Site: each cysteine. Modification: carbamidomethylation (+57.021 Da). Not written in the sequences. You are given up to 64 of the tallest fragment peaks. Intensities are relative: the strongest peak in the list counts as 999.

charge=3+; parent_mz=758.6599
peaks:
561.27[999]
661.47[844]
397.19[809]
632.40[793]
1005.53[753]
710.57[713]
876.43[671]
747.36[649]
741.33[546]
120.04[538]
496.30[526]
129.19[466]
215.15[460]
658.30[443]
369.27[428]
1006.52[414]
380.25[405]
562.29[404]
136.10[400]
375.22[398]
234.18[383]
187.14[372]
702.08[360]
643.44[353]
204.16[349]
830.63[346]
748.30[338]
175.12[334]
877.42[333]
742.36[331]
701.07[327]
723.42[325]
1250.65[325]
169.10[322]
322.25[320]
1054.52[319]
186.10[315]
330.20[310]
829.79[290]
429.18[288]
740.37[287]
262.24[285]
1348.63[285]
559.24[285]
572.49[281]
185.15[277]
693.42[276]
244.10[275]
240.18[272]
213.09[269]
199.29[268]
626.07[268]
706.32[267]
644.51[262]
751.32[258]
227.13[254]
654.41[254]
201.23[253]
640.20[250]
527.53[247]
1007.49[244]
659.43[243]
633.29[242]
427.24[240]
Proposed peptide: VDDSTGTVIS[+79.9663]DVEEDAGELSR
Conf.: 75%
Alternatives: VDDS[+79.9663]TGTVISDVEEDAGELSR (prob. 10%); VDDSTGT[+79.9663]VISDVEEDAGELSR (prob. 10%); VDDST[+79.9663]GTVISDVEEDAGELSR (prob. 5%)
Protein: Afadin- and alpha-actinin-binding protein (SSX2IP, Q9Y2D8) | Position in protein: 303-323
Explained peaks, taking the likeliest candidate: 175.12 [y1] | 187.14 [a2] | 215.15 [b2] | 262.24 [y2] | 330.20 [b3] | 375.22 [y3] | 561.27 [y5] | 562.29 [y5 isotope] | 632.40 [y6] | 633.29 [y6 isotope] | 658.30 [b7-18] | 659.43 [b7-18 isotope] | 747.36 [y7] | 748.30 [y7 isotope] | 876.43 [y8] | 877.42 [y8 isotope] | 1005.53 [y9] | 1006.52 [y9 isotope]

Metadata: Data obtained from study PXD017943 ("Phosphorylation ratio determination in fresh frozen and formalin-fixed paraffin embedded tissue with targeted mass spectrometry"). Species of origin: Homo sapiens. Experimental condition: material: fresh frozen brain tissue; clinical group: normal brain. Measured on Orbitrap Fusion Lumos. Expect fragment mass errors of up to 0.5 m/z.